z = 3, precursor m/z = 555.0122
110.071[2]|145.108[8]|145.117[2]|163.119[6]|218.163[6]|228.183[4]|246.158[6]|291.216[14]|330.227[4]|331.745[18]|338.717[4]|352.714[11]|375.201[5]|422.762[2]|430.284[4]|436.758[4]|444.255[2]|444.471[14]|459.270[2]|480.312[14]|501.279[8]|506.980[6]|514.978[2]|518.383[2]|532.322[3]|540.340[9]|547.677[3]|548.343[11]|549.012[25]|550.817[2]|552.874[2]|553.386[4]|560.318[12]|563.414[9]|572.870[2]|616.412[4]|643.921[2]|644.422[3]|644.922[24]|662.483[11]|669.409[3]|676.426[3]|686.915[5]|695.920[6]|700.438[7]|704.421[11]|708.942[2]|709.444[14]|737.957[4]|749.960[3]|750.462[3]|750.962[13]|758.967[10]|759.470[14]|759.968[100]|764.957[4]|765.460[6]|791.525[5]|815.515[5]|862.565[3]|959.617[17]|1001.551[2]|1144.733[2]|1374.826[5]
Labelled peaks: 145.11: cleaved tag, 218.16: a1, 246.16: b1, 291.22: y1, 330.23: internal GK[iTRAQ4plex], 331.75: y3++, 352.71: b4++, 375.20: b2, 430.28: y8+++, 436.76: b6++, 459.27: internal EGK[iTRAQ4plex], 480.31: y6++, 501.28: b7++, 549.01: precursor-H2O+++, 550.82: b8++, 563.41: y2, 616.41: y7++, 644.92: y8++, 662.48: y3, 669.41: internal PAEVK[iTRAQ4plex], 676.43: a4, 686.92: b9++, 700.44: y9-H2O++, 704.42: b4, 709.44: y9++, 791.53: y4, 862.57: y5, 959.62: y6, 1001.55: b7
Call: [iTRAQ4plex]-TEGK[iTRAQ4plex]PAEVK[iTRAQ4plex]K[iTRAQ4plex] - firm, 99%
Mods: an iTRAQ 4-plex tag on the N-terminus, an iTRAQ 4-plex tag on K4, an iTRAQ 4-plex tag on K9 and an iTRAQ 4-plex tag on K10
Formula: C63[13C]12H131N17[15N]4O20
Monoisotopic mass: 1662.0163 Da
Share of listed intensity explained: 47%
Bond coverage: 9 of 9
Protein: Microtubule-associated protein 4 (MAP4, P27816)
Location: 839-848
Observed mass: 1662.015 Da

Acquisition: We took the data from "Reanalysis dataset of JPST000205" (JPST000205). The sample was obtained from Homo sapiens. Quantitative proteomics comparing a metastatic clone of the colorectal cancer cell line HCT116 with its non-metastatic parent clone. Samples were iTRAQ 4-plex labelled (metastatic: 116/117. The sample: strain: HCT116; material: cells; health: colorectal cancer; itraq mix: metastatic clone (116, 117) vs non-metastatic parent clone (114, 115). Digestion: trypsin. MS/MS acquired on LTQ Orbitrap Velos.